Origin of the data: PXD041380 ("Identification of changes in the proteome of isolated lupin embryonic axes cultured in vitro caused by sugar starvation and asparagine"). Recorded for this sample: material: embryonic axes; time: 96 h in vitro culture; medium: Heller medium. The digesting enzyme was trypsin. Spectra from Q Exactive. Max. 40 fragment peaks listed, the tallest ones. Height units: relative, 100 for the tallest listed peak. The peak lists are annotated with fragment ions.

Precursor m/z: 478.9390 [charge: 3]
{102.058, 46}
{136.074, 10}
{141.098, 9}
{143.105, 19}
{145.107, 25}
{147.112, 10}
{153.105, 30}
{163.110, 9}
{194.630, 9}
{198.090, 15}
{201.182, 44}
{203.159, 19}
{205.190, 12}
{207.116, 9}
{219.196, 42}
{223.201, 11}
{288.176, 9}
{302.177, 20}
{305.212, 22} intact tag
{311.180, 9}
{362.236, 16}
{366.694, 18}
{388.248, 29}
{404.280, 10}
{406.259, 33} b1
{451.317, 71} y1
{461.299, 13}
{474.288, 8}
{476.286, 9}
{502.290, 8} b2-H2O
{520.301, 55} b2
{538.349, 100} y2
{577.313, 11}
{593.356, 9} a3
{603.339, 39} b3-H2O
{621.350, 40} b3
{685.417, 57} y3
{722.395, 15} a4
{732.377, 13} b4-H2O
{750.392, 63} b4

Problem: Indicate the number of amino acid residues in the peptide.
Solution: Peptide length = 7 residues.

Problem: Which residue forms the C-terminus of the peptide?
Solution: The residue is lysine (K).

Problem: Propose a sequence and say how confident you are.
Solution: [iTRAQ8plex]-TNTEFSK[iTRAQ8plex] [99%]

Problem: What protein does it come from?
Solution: Putative CBS domain-containing protein (Lalb_Chr17g0340421, A0A6A5LYE5, Lupinus albus), residues 9 to 15 (not unique: other genes encoding it, 1).

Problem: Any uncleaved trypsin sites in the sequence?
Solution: It has none.

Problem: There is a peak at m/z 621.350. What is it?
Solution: m/z 621.350, ion b3, the first 3 residues (TNT), charge 1+.